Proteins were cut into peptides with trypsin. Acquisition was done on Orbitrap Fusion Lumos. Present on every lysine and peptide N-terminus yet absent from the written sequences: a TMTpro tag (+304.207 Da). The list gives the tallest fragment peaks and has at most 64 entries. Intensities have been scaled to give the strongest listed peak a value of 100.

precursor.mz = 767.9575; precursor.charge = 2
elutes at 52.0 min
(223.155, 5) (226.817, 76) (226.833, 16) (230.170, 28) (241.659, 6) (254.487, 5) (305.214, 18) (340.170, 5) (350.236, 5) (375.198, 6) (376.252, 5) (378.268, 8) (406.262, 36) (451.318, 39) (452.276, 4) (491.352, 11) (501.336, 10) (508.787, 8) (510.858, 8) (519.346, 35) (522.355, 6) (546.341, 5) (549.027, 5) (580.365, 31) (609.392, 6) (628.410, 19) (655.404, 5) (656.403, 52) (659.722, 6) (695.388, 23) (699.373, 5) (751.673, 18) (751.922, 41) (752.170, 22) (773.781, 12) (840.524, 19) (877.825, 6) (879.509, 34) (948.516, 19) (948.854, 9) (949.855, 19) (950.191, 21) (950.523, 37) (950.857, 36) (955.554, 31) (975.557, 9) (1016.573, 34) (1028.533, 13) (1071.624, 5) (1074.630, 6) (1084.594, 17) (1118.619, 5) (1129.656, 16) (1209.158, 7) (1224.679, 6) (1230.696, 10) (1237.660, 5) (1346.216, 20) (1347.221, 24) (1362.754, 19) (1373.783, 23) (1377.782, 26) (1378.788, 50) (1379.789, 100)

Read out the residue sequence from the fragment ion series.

From precursor m/z 767.9575 and charge 2+, the neutral mass comes to 1533.900 Da.

y series | from C-terminus | start H2O + H+ (19.018):
y1 451.318: +432.300 = K(+304.21)
y2 580.365: +129.047 = E
y3 695.388: +115.023 = D
y5 879.509: +184.121 = a mass that would fit A + L/I
y6 1016.573: +137.064 = H
y7 1129.656: +113.083 = L/I
From: last y ion; to: whole peptide (MH+); difference: 405.25 = T with the terminal +304.21

Here is the b series, read from the N-terminus and starting from a proton (1.007):
b1 406.262: +405.255 = T with the terminal +304.21
b2 519.346: +113.084 = L/I
b3 656.403: +137.057 = H
b5 840.524: +184.121 = a mass that would fit A + L/I
b6 955.554: +115.030 = D
b7 1084.594: +129.040 = E
Subtract the last b ion from the whole peptide (MH+, less water): 432.30 = K(+304.21)

Result: TLH{184.121}DEK, incomplete where a mass is shown. Each L may be isoleucine.

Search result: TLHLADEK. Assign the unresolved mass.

The gap of 184.121 is LA, calculated 184.121.
The peptide's calculated mass is 1533.901 Da.

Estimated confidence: 99%
Matched peaks:
- y1, 451.318
- y2, 580.365
- y3, 695.388
- y5, 879.509
- y6, 1016.573
- y6++, 508.787
- y7, 1129.656
- b1, 406.262
- b2, 519.346
- b3, 656.403
- b5, 840.524
- b6, 955.554
- b7, 1084.594
- b2-H2O, 501.336
- a1, 378.268
- a2, 491.352
- a3, 628.410
- whole tag, 305.214